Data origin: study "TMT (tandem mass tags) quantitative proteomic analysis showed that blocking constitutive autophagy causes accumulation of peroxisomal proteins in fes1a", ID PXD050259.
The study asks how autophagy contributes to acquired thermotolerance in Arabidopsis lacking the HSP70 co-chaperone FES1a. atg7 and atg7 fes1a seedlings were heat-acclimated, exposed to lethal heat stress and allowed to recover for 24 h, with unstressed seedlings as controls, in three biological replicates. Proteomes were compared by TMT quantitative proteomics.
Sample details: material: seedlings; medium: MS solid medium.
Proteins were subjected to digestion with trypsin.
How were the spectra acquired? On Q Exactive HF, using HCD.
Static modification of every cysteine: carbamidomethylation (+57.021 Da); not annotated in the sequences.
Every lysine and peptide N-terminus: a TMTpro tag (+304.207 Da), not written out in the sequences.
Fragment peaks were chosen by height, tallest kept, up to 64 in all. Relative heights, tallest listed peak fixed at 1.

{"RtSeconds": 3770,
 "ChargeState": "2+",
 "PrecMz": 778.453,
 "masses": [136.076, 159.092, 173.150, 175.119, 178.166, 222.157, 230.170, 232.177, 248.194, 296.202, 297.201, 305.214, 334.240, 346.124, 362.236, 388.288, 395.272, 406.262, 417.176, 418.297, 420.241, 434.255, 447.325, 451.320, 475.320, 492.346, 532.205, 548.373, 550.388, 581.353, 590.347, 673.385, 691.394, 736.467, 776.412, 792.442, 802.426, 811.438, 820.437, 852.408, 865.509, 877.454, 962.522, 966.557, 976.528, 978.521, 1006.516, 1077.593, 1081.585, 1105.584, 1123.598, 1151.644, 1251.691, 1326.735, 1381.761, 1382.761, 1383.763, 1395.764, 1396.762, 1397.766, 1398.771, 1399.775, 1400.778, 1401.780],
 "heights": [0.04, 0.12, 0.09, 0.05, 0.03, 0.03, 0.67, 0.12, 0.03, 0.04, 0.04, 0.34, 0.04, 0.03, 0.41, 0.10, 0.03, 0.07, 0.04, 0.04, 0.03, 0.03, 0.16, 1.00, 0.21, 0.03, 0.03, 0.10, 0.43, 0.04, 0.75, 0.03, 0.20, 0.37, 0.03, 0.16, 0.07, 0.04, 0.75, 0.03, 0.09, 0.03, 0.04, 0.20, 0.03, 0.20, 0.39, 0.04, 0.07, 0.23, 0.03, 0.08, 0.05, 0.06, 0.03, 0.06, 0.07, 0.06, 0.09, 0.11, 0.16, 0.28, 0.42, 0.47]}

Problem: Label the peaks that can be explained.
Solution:
imm(W)	159.092
tag ion	305.214
a1	334.240
int. DTE	346.124
b1	362.236
int. TEW	417.176
a2	447.325
y1	451.320
b2	475.320
int. DTEW	532.205
y2	550.388
b3	590.347
b4-H2O	673.385
b4	691.394
y3	736.467
a5	792.442
b5-H2O	802.426
b5	820.437
y4	865.509
y5	966.557
a6	978.521
b6	1006.516
a7	1077.593
y6	1081.585
b7	1105.584

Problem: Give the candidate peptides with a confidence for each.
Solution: {"GIDTEWVK": 0.99}

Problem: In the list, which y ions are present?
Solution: y1, y2, y3, y4, y5 and y6.

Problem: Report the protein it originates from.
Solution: Thylakoid lumenal 16.5 kDa protein, chloroplastic (At4g02530, O22773), residues 141 to 148 (other genes whose proteins hold it: 1).

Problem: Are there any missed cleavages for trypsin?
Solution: The peptide contains none.

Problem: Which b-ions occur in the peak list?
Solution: b1, b2, b3, b4, b5, b6 and b7.